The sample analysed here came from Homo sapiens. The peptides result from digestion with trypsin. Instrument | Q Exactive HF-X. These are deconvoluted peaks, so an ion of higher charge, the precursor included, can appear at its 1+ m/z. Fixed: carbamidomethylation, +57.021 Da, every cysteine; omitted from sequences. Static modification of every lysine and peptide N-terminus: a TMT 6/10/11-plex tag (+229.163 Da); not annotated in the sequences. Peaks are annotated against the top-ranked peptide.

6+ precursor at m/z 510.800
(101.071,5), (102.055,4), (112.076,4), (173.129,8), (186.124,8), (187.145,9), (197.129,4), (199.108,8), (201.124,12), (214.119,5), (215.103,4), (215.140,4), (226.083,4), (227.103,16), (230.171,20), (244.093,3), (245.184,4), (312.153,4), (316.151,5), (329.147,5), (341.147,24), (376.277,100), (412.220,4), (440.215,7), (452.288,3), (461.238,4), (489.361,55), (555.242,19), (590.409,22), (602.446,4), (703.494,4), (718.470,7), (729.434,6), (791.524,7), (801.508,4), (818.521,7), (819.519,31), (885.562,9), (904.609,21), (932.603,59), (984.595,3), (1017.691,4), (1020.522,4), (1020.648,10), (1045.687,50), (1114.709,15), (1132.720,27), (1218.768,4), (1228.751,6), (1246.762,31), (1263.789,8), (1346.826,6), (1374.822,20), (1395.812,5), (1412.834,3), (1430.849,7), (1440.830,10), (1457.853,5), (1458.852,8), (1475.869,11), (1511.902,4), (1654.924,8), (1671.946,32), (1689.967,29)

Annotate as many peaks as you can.
y1 +K 376.277, y2 +L 489.361, y2(2+) 245.184, y3 +T 590.409, y4 +I 703.494, y5 +D 818.521, b2 +MK 718.470, b3 +T 819.519, b4 +I 932.603, b5 +L 1045.687, b6 +S 1132.720, b7 +N 1246.762, b8 +Q 1374.822, b9 +T 1475.869, b11 +VD 1689.967, b3-H2O 801.508, b6-H2O 1114.709, b7-H2O 1228.751, b9-H2O 1457.853, b9-NH3 1458.852, b9-H2O(2+) 729.434, b11-H2O 1671.946, a3 791.524, a4 904.609, a5 1017.691, a7 1218.768, a8 1346.826, int LS-CO 173.129, int NV-CO 186.124, int TI-CO 187.145, int TI-H2O 197.129, int PE-CO 199.108, int LS 201.124, int NV 214.119, int VD 215.103, int TI 215.140, int EN-H2O 226.083, int PE 227.103, int EN 244.093, int TVD 316.151, int NVD 329.147, int PEN 341.147, int PENV 440.215, int PENVD 555.242, imm. Q 101.071, imm. E 102.055, tag ion 230.171

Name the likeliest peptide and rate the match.
MKTILSNQTVDIPENVDITLK
Match confidence: 99%

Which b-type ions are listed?
b2, b3, b4, b5, b6, b7, b8, b9 and b11.

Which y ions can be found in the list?
y1, y2, y3, y4 and y5.

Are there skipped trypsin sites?
Number missed: 1, directly after K2.

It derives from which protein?
Large ribosomal subunit protein uL6 (RPL9, P32969), residues 1 to 21.